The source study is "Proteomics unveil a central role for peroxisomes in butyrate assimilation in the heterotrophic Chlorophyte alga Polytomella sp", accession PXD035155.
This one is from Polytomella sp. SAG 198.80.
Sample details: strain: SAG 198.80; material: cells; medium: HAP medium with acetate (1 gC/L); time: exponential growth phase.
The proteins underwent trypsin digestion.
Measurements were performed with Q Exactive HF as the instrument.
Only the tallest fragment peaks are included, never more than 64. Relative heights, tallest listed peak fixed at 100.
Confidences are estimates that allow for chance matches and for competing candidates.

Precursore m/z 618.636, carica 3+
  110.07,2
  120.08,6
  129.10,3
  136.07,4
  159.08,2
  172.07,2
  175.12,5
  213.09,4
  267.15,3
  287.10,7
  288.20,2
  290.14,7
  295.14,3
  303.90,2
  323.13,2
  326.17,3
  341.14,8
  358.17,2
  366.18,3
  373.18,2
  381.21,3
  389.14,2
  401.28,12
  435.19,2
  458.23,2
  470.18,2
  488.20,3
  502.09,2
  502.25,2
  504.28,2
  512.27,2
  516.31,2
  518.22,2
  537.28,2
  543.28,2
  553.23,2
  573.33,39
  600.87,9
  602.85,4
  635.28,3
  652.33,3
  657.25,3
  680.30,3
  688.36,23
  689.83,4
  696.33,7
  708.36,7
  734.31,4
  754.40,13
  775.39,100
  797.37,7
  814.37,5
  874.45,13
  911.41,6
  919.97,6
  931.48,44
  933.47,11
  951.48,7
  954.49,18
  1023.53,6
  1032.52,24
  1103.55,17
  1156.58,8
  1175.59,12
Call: GNDVFFAATGVSDGDLLR
Confidence in the match: firm, 99%
PTMs: none
Monoisotopic mass: 1852.8955 Da
Intensity explained: 59%
Precursor neutral mass: 1852.886 Da
Peak annotations:
| m/z | ion |
|---|---|
| 175.12 | y1 |
| 288.20 | y2 |
| 401.28 | y3 |
| 516.31 | y4 |
| 573.33 | y5 |
| 688.36 | y6 |
| 775.39 | y7 |
| 874.45 | y8 |
| 931.48 | y9 |
| 1032.52 | y10 |
| 172.07 | b2 |
| 287.10 | b3 |
| 680.30 | b6 |
| 543.28 | y11-H2O²⁺ |
| 1156.58 | y12-H2O |
| 652.33 | y13-H2O²⁺ |
| 734.31 | b7-NH3 |
| 267.15 | FF-CO internal |
| 295.14 | FF internal |
| 366.18 | FFA internal |
| 120.08 | imm. F |